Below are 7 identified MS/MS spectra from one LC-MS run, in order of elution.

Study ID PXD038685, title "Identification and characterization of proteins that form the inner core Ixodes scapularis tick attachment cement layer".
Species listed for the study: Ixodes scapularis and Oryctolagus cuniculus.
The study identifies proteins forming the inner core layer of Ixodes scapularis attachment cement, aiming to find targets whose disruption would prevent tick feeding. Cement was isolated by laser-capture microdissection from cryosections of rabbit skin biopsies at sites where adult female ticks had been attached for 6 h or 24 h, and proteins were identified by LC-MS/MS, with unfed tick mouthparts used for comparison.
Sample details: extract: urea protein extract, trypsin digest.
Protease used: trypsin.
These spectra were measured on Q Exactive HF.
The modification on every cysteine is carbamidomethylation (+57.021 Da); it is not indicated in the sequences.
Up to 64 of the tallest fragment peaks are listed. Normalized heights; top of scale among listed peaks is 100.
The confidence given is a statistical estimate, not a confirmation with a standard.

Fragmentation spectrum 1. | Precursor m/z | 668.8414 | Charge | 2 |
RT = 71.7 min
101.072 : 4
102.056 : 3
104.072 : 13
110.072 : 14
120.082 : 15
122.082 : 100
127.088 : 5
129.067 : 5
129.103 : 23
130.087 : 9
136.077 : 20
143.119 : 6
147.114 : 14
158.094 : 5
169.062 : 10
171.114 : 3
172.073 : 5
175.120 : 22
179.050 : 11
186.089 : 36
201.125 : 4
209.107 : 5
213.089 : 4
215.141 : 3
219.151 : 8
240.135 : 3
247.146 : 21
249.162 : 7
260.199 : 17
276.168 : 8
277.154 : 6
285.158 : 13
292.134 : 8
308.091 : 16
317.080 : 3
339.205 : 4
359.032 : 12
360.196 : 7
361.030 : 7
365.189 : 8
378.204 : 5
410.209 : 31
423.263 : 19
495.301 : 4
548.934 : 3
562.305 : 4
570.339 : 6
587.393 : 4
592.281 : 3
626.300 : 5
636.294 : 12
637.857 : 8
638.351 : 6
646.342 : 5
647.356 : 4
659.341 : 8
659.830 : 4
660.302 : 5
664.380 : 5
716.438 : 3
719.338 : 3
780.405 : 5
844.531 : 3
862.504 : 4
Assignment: GQVVNNVGQFM(+15.99)K 90%
Mods: oxidation on M11
Precursor mass error: +5.8 ppm
Share of listed intensity explained: 21%
Bonds covered: 4 of 11
Measured neutral mass: 1335.668 Da
Annotated peaks:
101.072 : 4 "Q immonium"
102.056 : 3 "unassigned"
104.072 : 13 "unassigned"
110.072 : 14 "unassigned"
120.082 : 15 "F immonium"
122.082 : 100 "unassigned"
127.088 : 5 "unassigned"
129.067 : 5 "unassigned"
129.103 : 23 "y1-H2O"
130.087 : 9 "y1-NH3"
136.077 : 20 "unassigned"
143.119 : 6 "unassigned"
147.114 : 14 "y1"
158.094 : 5 "a2"
169.062 : 10 "b2-NH3"
171.114 : 3 "unassigned"
172.073 : 5 "unassigned"
175.120 : 22 "unassigned"
179.050 : 11 "unassigned"
186.089 : 36 "b2"
201.125 : 4 "unassigned"
209.107 : 5 "unassigned"
213.089 : 4 "unassigned"
215.141 : 3 "unassigned"
219.151 : 8 "unassigned"
240.135 : 3 "unassigned"
247.146 : 21 "unassigned"
249.162 : 7 "unassigned"
260.199 : 17 "unassigned"
276.168 : 8 "unassigned"
277.154 : 6 "unassigned"
285.158 : 13 "b3"
292.134 : 8 "unassigned"
308.091 : 16 "unassigned"
317.080 : 3 "unassigned"
339.205 : 4 "unassigned"
359.032 : 12 "unassigned"
360.196 : 7 "unassigned"
361.030 : 7 "unassigned"
365.189 : 8 "unassigned"
378.204 : 5 "unassigned"
410.209 : 31 "unassigned"
423.263 : 19 "unassigned"
495.301 : 4 "unassigned"
548.934 : 3 "unassigned"
562.305 : 4 "unassigned"
570.339 : 6 "unassigned"
587.393 : 4 "unassigned"
592.281 : 3 "unassigned"
626.300 : 5 "y5"
636.294 : 12 "unassigned"
637.857 : 8 "unassigned"
638.351 : 6 "unassigned"
646.342 : 5 "unassigned"
647.356 : 4 "unassigned"
659.341 : 8 "unassigned"
659.830 : 4 "parent-H2O++"
660.302 : 5 "unassigned"
664.380 : 5 "unassigned"
716.438 : 3 "unassigned"
719.338 : 3 "unassigned"
780.405 : 5 "unassigned"
844.531 : 3 "unassigned"
862.504 : 4 "unassigned"

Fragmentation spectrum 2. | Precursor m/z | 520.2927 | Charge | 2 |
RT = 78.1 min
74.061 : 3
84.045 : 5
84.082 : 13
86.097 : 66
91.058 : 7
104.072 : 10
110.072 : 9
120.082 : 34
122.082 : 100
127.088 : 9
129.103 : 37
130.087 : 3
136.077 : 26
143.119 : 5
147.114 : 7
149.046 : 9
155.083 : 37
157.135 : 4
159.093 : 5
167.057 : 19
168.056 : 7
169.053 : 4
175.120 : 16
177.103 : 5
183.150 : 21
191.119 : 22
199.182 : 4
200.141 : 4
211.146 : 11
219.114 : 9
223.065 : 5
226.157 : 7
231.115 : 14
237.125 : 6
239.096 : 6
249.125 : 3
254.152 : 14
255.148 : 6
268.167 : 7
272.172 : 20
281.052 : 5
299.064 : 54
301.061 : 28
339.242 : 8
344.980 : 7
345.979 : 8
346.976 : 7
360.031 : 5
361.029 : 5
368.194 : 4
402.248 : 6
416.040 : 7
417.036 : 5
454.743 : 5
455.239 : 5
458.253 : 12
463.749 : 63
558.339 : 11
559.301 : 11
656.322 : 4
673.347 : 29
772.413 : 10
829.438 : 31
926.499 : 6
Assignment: LPGVNTWPR 99%
Mods: none
Precursor mass error: +9.4 ppm
Share of listed intensity explained: 37%
Bonds covered: 8 of 8
Measured neutral mass: 1038.571 Da
Annotated peaks:
74.061 : 3 "T immonium"
84.045 : 5 "unassigned"
84.082 : 13 "unassigned"
86.097 : 66 "L/I immonium"
91.058 : 7 "unassigned"
104.072 : 10 "unassigned"
110.072 : 9 "unassigned"
120.082 : 34 "unassigned"
122.082 : 100 "unassigned"
127.088 : 9 "unassigned"
129.103 : 37 "unassigned"
130.087 : 3 "unassigned"
136.077 : 26 "unassigned"
143.119 : 5 "unassigned"
147.114 : 7 "unassigned"
149.046 : 9 "unassigned"
155.083 : 37 "unassigned"
157.135 : 4 "unassigned"
159.093 : 5 "W immonium"
167.057 : 19 "unassigned"
168.056 : 7 "unassigned"
169.053 : 4 "unassigned"
175.120 : 16 "y1"
177.103 : 5 "unassigned"
183.150 : 21 "a2"
191.119 : 22 "unassigned"
199.182 : 4 "unassigned"
200.141 : 4 "unassigned"
211.146 : 11 "b2"
219.114 : 9 "unassigned"
223.065 : 5 "unassigned"
226.157 : 7 "unassigned"
231.115 : 14 "unassigned"
237.125 : 6 "unassigned"
239.096 : 6 "unassigned"
249.125 : 3 "unassigned"
254.152 : 14 "internal PGV"
255.148 : 6 "y2-NH3"
268.167 : 7 "b3"
272.172 : 20 "y2"
281.052 : 5 "unassigned"
299.064 : 54 "unassigned"
301.061 : 28 "unassigned"
339.242 : 8 "unassigned"
344.980 : 7 "unassigned"
345.979 : 8 "unassigned"
346.976 : 7 "unassigned"
360.031 : 5 "unassigned"
361.029 : 5 "unassigned"
368.194 : 4 "internal PGVN"
402.248 : 6 "unassigned"
416.040 : 7 "unassigned"
417.036 : 5 "unassigned"
454.743 : 5 "y8-H2O++"
455.239 : 5 "y8-NH3++"
458.253 : 12 "y3"
463.749 : 63 "y8++"
558.339 : 11 "unassigned"
559.301 : 11 "y4"
656.322 : 4 "y5-NH3"
673.347 : 29 "y5"
772.413 : 10 "y6"
829.438 : 31 "y7"
926.499 : 6 "y8"

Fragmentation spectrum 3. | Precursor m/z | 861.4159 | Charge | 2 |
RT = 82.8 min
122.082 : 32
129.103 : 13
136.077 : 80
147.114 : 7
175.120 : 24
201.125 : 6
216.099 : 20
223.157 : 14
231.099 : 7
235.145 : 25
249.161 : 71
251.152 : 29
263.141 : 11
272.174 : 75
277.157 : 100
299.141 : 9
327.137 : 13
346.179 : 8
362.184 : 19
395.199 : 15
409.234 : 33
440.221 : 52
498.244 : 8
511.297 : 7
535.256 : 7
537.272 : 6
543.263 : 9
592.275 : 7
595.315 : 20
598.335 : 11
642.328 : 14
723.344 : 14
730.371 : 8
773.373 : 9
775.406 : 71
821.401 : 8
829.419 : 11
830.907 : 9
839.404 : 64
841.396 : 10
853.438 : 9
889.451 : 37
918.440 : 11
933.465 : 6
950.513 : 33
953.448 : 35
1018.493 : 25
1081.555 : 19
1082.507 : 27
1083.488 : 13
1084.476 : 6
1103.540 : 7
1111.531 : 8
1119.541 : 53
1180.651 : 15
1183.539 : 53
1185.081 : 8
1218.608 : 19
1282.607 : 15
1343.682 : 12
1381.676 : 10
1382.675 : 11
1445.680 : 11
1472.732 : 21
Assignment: LYYVTENPM(+15.99)WHPR 99%
Mods: oxidation on M9
Precursor mass error: +8.2 ppm
Share of listed intensity explained: 68%
Bonds covered: 9 of 12
Measured neutral mass: 1720.817 Da
Annotated peaks:
122.082 : 32 "unassigned"
129.103 : 13 "unassigned"
136.077 : 80 "Y immonium"
147.114 : 7 "unassigned"
175.120 : 24 "y1"
201.125 : 6 "internal VT"
216.099 : 20 "unassigned"
223.157 : 14 "unassigned"
231.099 : 7 "internal TE"
235.145 : 25 "internal YV-CO"
249.161 : 71 "a2"
251.152 : 29 "unassigned"
263.141 : 11 "internal YV"
272.174 : 75 "y2"
277.157 : 100 "b2"
299.141 : 9 "internal YY-CO"
327.137 : 13 "internal YY"
346.179 : 8 "unassigned"
362.184 : 19 "unassigned"
395.199 : 15 "unassigned"
409.234 : 33 "y3"
440.221 : 52 "b3"
498.244 : 8 "unassigned"
511.297 : 7 "unassigned"
535.256 : 7 "unassigned"
537.272 : 6 "unassigned"
543.263 : 9 "unassigned"
592.275 : 7 "y9++"
595.315 : 20 "y4"
598.335 : 11 "unassigned"
642.328 : 14 "unassigned"
723.344 : 14 "y11++"
730.371 : 8 "unassigned"
773.373 : 9 "unassigned"
775.406 : 71 "y6-CH4SO"
821.401 : 8 "unassigned"
829.419 : 11 "parent-CH4SO++"
830.907 : 9 "unassigned"
839.404 : 64 "y6"
841.396 : 10 "unassigned"
853.438 : 9 "unassigned"
889.451 : 37 "y7-CH4SO"
918.440 : 11 "unassigned"
933.465 : 6 "unassigned"
950.513 : 33 "unassigned"
953.448 : 35 "y7"
1018.493 : 25 "y8-CH4SO"
1081.555 : 19 "unassigned"
1082.507 : 27 "unassigned"
1083.488 : 13 "unassigned"
1084.476 : 6 "unassigned"
1103.540 : 7 "unassigned"
1111.531 : 8 "unassigned"
1119.541 : 53 "y9-CH4SO"
1180.651 : 15 "unassigned"
1183.539 : 53 "y9"
1185.081 : 8 "unassigned"
1218.608 : 19 "y10-CH4SO"
1282.607 : 15 "y10"
1343.682 : 12 "unassigned"
1381.676 : 10 "y11-CH4SO"
1382.675 : 11 "y11-CH4SO isotope"
1445.680 : 11 "y11"
1472.732 : 21 "unassigned"

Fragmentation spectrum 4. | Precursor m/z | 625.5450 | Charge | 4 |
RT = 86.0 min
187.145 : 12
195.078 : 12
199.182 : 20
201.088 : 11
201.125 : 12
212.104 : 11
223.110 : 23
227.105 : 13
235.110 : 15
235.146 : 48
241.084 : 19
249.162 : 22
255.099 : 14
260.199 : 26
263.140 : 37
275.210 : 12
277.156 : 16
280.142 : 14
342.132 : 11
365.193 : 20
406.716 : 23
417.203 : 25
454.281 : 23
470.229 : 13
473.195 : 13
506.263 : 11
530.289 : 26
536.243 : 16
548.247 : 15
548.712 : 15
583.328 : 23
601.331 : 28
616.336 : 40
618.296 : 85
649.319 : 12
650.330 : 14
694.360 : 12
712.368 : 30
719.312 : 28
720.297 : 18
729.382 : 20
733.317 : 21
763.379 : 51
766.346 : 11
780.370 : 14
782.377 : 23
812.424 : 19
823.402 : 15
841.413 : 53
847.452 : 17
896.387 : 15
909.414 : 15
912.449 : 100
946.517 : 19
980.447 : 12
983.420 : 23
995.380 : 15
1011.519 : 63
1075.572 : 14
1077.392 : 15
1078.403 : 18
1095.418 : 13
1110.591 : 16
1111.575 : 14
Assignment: EEGLHGNCDTLYVVAEEEGHLK 90%
Mods: only the fixed ones
Precursor mass error: +5.0 ppm
Share of listed intensity explained: 34%
Bonds covered: 8 of 21
Measured neutral mass: 2498.151 Da
Annotated peaks:
187.145 : 12 "unassigned"
195.078 : 12 "unassigned"
199.182 : 20 "unassigned"
201.088 : 11 "unassigned"
201.125 : 12 "unassigned"
212.104 : 11 "unassigned"
223.110 : 23 "unassigned"
227.105 : 13 "unassigned"
235.110 : 15 "unassigned"
235.146 : 48 "unassigned"
241.084 : 19 "b2-H2O"
249.162 : 22 "unassigned"
255.099 : 14 "unassigned"
260.199 : 26 "y2"
263.140 : 37 "unassigned"
275.210 : 12 "unassigned"
277.156 : 16 "unassigned"
280.142 : 14 "unassigned"
342.132 : 11 "unassigned"
365.193 : 20 "unassigned"
406.716 : 23 "unassigned"
417.203 : 25 "unassigned"
454.281 : 23 "y4"
470.229 : 13 "unassigned"
473.195 : 13 "unassigned"
506.263 : 11 "y9++"
530.289 : 26 "unassigned"
536.243 : 16 "unassigned"
548.247 : 15 "b5-H2O"
548.712 : 15 "b10-NH3++"
583.328 : 23 "y5"
601.331 : 28 "unassigned"
616.336 : 40 "unassigned"
618.296 : 85 "unassigned"
649.319 : 12 "unassigned"
650.330 : 14 "unassigned"
694.360 : 12 "y6-H2O"
712.368 : 30 "y6"
719.312 : 28 "b7-H2O"
720.297 : 18 "b7-NH3"
729.382 : 20 "unassigned"
733.317 : 21 "unassigned"
763.379 : 51 "unassigned"
766.346 : 11 "unassigned"
780.370 : 14 "unassigned"
782.377 : 23 "unassigned"
812.424 : 19 "unassigned"
823.402 : 15 "y7-H2O"
841.413 : 53 "y7"
847.452 : 17 "unassigned"
896.387 : 15 "unassigned"
909.414 : 15 "unassigned"
912.449 : 100 "y8"
946.517 : 19 "unassigned"
980.447 : 12 "unassigned"
983.420 : 23 "unassigned"
995.380 : 15 "unassigned"
1011.519 : 63 "y9"
1075.572 : 14 "unassigned"
1077.392 : 15 "unassigned"
1078.403 : 18 "unassigned"
1095.418 : 13 "b10-H2O"
1110.591 : 16 "y10"
1111.575 : 14 "unassigned"

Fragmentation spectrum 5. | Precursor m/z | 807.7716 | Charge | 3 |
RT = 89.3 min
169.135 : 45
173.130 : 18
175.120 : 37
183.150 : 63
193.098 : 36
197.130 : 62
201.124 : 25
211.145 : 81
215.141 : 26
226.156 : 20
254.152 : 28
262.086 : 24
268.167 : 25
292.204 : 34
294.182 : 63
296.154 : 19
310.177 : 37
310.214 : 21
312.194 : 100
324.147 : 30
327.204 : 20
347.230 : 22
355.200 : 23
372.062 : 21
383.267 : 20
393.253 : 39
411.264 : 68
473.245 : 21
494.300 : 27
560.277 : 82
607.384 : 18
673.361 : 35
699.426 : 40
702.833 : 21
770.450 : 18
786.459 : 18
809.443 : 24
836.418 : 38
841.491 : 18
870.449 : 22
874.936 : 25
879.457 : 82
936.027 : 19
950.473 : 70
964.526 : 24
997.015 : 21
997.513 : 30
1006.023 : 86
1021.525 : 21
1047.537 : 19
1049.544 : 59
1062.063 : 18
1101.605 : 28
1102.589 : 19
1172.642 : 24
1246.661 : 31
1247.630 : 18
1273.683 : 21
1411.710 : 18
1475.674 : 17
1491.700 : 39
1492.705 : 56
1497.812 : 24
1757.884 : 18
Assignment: VPLTPGVPYSHTAHEVELFTVK 99%
Mods: none
Precursor mass error: +7.8 ppm
Share of listed intensity explained: 44%
Bonds covered: 11 of 21
Measured neutral mass: 2420.293 Da
Annotated peaks:
169.135 : 45 "a2"
173.130 : 18 "unassigned"
175.120 : 37 "unassigned"
183.150 : 63 "unassigned"
193.098 : 36 "unassigned"
197.130 : 62 "b2"
201.124 : 25 "unassigned"
211.145 : 81 "unassigned"
215.141 : 26 "unassigned"
226.156 : 20 "unassigned"
254.152 : 28 "internal PGV"
262.086 : 24 "unassigned"
268.167 : 25 "unassigned"
292.204 : 34 "b3-H2O"
294.182 : 63 "internal PLT-H2O"
296.154 : 19 "unassigned"
310.177 : 37 "unassigned"
310.214 : 21 "b3"
312.194 : 100 "internal PLT"
324.147 : 30 "unassigned"
327.204 : 20 "unassigned"
347.230 : 22 "y3"
355.200 : 23 "internal TPGV"
372.062 : 21 "unassigned"
383.267 : 20 "a4"
393.253 : 39 "b4-H2O"
411.264 : 68 "b4"
473.245 : 21 "unassigned"
494.300 : 27 "y4"
560.277 : 82 "unassigned"
607.384 : 18 "y5"
673.361 : 35 "unassigned"
699.426 : 40 "unassigned"
702.833 : 21 "unassigned"
770.450 : 18 "unassigned"
786.459 : 18 "unassigned"
809.443 : 24 "unassigned"
836.418 : 38 "unassigned"
841.491 : 18 "unassigned"
870.449 : 22 "y15-H2O++"
874.936 : 25 "unassigned"
879.457 : 82 "y15++"
936.027 : 19 "unassigned"
950.473 : 70 "unassigned"
964.526 : 24 "y8"
997.015 : 21 "y18-H2O++"
997.513 : 30 "y18-NH3++"
1006.023 : 86 "y18++"
1021.525 : 21 "unassigned"
1047.537 : 19 "y19-H2O++"
1049.544 : 59 "unassigned"
1062.063 : 18 "unassigned"
1101.605 : 28 "y9"
1102.589 : 19 "unassigned"
1172.642 : 24 "y10"
1246.661 : 31 "unassigned"
1247.630 : 18 "unassigned"
1273.683 : 21 "y11"
1411.710 : 18 "unassigned"
1475.674 : 17 "unassigned"
1491.700 : 39 "unassigned"
1492.705 : 56 "unassigned"
1497.812 : 24 "unassigned"
1757.884 : 18 "y15"

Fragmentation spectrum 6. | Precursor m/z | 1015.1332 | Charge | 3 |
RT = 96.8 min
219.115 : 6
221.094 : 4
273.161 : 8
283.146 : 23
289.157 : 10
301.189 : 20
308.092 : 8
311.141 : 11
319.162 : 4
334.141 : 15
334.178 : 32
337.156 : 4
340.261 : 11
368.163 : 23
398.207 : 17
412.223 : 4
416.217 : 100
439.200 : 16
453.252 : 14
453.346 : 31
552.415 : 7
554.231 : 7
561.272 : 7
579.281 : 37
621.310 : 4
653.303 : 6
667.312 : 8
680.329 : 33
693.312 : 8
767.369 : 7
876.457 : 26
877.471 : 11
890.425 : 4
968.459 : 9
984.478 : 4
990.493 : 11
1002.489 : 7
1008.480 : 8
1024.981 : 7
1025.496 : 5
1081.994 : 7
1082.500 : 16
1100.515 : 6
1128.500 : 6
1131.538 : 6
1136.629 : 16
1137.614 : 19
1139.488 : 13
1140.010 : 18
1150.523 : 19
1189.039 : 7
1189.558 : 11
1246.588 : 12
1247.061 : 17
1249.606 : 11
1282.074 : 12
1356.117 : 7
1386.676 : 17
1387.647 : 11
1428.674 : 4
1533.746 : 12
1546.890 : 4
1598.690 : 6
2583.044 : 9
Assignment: IGYFADVDNNCQIFHVCNPVTYPDGK 99%
Mods: only the fixed ones
Precursor mass error: +4.5 ppm
Share of listed intensity explained: 58%
Bonds covered: 15 of 25
Measured neutral mass: 3042.378 Da
Annotated peaks:
219.115 : 6 "internal FA"
221.094 : 4 "internal GY"
273.161 : 8 "unassigned"
283.146 : 23 "internal YF-CO"
289.157 : 10 "unassigned"
301.189 : 20 "unassigned"
308.092 : 8 "unassigned"
311.141 : 11 "internal YF"
319.162 : 4 "y3"
334.141 : 15 "internal FAD"
334.178 : 32 "b3"
337.156 : 4 "unassigned"
340.261 : 11 "unassigned"
368.163 : 23 "internal GYF"
398.207 : 17 "y4-H2O"
412.223 : 4 "internal NPVT"
416.217 : 100 "y4"
439.200 : 16 "internal GYFA"
453.252 : 14 "unassigned"
453.346 : 31 "unassigned"
552.415 : 7 "unassigned"
554.231 : 7 "unassigned"
561.272 : 7 "y5-H2O"
579.281 : 37 "y5"
621.310 : 4 "unassigned"
653.303 : 6 "unassigned"
667.312 : 8 "b6"
680.329 : 33 "y6"
693.312 : 8 "unassigned"
767.369 : 7 "y13++"
876.457 : 26 "y8"
877.471 : 11 "unassigned"
890.425 : 4 "unassigned"
968.459 : 9 "unassigned"
984.478 : 4 "unassigned"
990.493 : 11 "y9"
1002.489 : 7 "unassigned"
1008.480 : 8 "unassigned"
1024.981 : 7 "y17++"
1025.496 : 5 "unassigned"
1081.994 : 7 "y18++"
1082.500 : 16 "y18++ isotope"
1100.515 : 6 "unassigned"
1128.500 : 6 "unassigned"
1131.538 : 6 "unassigned"
1136.629 : 16 "unassigned"
1137.614 : 19 "unassigned"
1139.488 : 13 "unassigned"
1140.010 : 18 "unassigned"
1150.523 : 19 "y10"
1189.039 : 7 "y20++"
1189.558 : 11 "unassigned"
1246.588 : 12 "unassigned"
1247.061 : 17 "unassigned"
1249.606 : 11 "y11"
1282.074 : 12 "y22++"
1356.117 : 7 "unassigned"
1386.676 : 17 "y12"
1387.647 : 11 "unassigned"
1428.674 : 4 "unassigned"
1533.746 : 12 "y13"
1546.890 : 4 "unassigned"
1598.690 : 6 "unassigned"
2583.044 : 9 "unassigned"

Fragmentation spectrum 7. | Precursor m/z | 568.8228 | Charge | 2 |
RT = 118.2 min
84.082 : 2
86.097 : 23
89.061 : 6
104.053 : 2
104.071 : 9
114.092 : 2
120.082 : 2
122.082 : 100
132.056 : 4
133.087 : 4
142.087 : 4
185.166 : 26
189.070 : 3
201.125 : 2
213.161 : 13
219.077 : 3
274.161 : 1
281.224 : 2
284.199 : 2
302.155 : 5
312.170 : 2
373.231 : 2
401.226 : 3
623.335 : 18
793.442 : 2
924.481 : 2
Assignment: LVMGIPFFGR 90%
Mods: none
Precursor mass error: +8.6 ppm
Share of listed intensity explained: 41%
Bonds covered: 4 of 9
Measured neutral mass: 1135.631 Da
Annotated peaks:
84.082 : 2 "unassigned"
86.097 : 23 "L/I immonium"
89.061 : 6 "unassigned"
104.053 : 2 "M immonium"
104.071 : 9 "unassigned"
114.092 : 2 "unassigned"
120.082 : 2 "F immonium"
122.082 : 100 "unassigned"
132.056 : 4 "unassigned"
133.087 : 4 "unassigned"
142.087 : 4 "unassigned"
185.166 : 26 "a2"
189.070 : 3 "unassigned"
201.125 : 2 "unassigned"
213.161 : 13 "b2"
219.077 : 3 "unassigned"
274.161 : 1 "unassigned"
281.224 : 2 "unassigned"
284.199 : 2 "unassigned"
302.155 : 5 "internal MGI"
312.170 : 2 "y5++"
373.231 : 2 "a4"
401.226 : 3 "b4"
623.335 : 18 "y5"
793.442 : 2 "y7"
924.481 : 2 "y8"